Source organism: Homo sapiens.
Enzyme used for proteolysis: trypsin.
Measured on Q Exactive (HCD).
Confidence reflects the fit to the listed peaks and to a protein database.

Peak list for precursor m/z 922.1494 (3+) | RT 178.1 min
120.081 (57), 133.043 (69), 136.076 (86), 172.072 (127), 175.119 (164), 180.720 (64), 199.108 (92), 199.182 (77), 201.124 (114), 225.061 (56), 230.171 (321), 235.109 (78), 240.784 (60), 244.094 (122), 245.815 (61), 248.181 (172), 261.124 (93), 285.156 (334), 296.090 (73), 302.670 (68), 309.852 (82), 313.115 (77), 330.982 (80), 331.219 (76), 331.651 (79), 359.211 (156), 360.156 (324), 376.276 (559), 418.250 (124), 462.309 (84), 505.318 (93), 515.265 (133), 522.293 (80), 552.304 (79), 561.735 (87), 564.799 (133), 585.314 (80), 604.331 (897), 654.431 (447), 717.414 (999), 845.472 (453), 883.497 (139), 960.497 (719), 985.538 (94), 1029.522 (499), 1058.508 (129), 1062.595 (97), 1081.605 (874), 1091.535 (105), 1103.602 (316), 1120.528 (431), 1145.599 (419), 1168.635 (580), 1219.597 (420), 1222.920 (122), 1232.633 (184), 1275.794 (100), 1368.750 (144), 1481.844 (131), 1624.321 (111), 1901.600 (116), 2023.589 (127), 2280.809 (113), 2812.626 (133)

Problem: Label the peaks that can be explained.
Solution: 133.043 Imm-C(cam); 175.119 y1; 230.171 intact tag; 331.219 b1; 418.250 b2; 515.265 internal SWLQ; 604.331 b3; 654.431 y6-CH4SO; 717.414 b4; 845.472 b5; 883.497 y8-CH4SO; 960.497 b6; 1081.605 y10-CH4SO; 1120.528 b7; 1145.599 y10; 1168.635 y11-CH4SO; 1219.597 b8; 1232.633 y11; 1368.750 y13-CH4SO

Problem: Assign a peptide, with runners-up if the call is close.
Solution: {"(tmt)-TSWLQDC(cam)VLSLSPTNDLM(ox)VIAR": "secure, 99%"}

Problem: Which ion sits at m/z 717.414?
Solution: Identity of m/z 717.414: b4 - the first 4 residues (TSWL), charge 1+.

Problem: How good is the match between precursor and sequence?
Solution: +4.5 ppm, based on a calculated m/z of 922.1452.